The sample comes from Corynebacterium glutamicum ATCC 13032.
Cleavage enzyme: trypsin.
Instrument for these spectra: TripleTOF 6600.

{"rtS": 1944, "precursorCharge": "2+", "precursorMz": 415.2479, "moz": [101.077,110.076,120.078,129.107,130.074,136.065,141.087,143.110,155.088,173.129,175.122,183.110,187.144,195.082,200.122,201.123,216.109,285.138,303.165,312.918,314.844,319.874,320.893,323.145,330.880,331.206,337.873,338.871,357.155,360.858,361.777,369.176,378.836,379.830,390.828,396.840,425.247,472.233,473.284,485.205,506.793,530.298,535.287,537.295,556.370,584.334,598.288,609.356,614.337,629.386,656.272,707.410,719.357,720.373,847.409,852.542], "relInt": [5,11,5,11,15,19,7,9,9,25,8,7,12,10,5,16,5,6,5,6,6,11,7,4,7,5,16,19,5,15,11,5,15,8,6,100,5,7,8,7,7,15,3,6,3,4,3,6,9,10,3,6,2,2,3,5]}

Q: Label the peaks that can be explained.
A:
- y1, 175.122
- y4, 473.284
- y5, 530.298
- b2, 201.123
- b6, 584.334
- b2-H2O, 183.110
- a2, 173.129

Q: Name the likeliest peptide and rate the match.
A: SLVGLNAR - confident, 98%

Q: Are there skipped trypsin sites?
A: There are none.

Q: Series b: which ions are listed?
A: b2 and b6.

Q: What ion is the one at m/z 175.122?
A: Peak m/z 175.122 -> y1: the last residue (R), charge 1+.